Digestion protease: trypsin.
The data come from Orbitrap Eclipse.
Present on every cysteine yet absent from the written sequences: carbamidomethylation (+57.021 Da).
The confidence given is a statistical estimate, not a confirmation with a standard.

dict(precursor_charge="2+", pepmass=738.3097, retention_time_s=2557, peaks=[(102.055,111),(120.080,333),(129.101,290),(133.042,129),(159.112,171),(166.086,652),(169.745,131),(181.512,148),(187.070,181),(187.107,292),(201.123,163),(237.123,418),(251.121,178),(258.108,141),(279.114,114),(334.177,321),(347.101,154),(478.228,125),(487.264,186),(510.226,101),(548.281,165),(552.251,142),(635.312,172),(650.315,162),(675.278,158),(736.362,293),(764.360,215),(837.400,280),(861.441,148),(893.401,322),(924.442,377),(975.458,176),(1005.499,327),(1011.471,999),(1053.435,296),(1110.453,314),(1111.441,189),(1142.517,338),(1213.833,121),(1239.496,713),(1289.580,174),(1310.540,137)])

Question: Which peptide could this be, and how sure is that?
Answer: KYGETANECGEAF - firm

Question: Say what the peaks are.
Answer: 102.055: imm E, 120.080: imm F, 133.042: imm C(cam), 166.086: y1, 237.123: y2, 258.108: int. GEA, 347.101: int. ECG, 478.228: b4, 650.315: b6, 736.362: a7, 764.360: b7, 893.401: b8, 1053.435: b9, 1110.453: b10, 1239.496: b11, 1310.540: b12

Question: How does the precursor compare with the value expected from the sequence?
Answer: The calculated value is m/z 738.3090, and the resulting error is +0.9 ppm.

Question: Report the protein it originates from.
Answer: Nuclear autoantigenic sperm protein (NASP, P49321), residues 76 to 88.